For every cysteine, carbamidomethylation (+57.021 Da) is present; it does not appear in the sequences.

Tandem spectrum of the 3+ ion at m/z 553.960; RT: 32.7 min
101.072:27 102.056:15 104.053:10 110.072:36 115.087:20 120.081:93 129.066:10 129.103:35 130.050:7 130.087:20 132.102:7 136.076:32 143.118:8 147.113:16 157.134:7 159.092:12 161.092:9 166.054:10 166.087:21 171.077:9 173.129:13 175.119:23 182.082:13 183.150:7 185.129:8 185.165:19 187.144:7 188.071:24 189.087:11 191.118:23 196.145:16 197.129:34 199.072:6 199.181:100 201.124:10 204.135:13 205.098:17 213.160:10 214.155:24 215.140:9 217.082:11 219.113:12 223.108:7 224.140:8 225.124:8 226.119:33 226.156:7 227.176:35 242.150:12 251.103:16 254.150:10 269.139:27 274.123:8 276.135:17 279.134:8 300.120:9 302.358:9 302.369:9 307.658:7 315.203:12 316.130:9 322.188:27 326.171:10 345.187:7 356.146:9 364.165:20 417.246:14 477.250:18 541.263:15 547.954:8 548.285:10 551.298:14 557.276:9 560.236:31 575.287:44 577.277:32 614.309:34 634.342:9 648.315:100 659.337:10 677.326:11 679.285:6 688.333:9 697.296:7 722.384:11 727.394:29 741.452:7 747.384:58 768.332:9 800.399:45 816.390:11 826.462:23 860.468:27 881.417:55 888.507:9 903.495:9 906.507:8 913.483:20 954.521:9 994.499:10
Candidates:
  QLTSEFQVIHLCGK, probability 90%
Mods: only the fixed ones | Chemical formula: C73H118N20O22S | Calculated mass: 1658.8450 Da | Share of listed intensity explained: 29% | Bond coverage: 11 of 13 | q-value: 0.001 | Protein's organism: Legionella pneumophila | Observed mass: 1658.858 Da | Order not shown by the fragments: Q1-L2, S4-E5
Ion assignments: 147.113 is y1; 204.135 is y2; 364.165 is y3; 477.250 is y4; 614.309 is y5; 307.658 is y5++; 727.394 is y6; 826.462 is y7; 954.521 is y8; 551.298 is y9++; 659.337 is y11++; 242.150 is b2; 129.103 is y1-H2O; 130.087 is y1-NH3; 224.140 is b2-H2O; 225.124 is b2-NH3; 326.171 is b3-NH3; 541.263 is b5-H2O; 688.333 is b6-H2O; 816.390 is b7-H2O; 101.072 is a1; 214.155 is a2; 315.203 is a3; 547.954 is precursor-H2O+++; 548.285 is precursor-NH3+++; 102.056 is imm. E; 110.072 is imm. H; 120.081 is imm. F

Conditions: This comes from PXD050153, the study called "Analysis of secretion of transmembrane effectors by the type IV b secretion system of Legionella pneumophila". The analysed material came from Legionella pneumophila. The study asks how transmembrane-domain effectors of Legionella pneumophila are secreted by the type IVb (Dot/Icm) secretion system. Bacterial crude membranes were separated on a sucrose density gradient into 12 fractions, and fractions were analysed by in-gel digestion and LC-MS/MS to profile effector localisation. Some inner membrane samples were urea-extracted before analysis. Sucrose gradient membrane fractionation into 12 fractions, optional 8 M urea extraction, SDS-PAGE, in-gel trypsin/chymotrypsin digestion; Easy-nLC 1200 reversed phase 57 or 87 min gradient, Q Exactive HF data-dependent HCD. Digest: trypsin. Acquired with HCD fragmentation.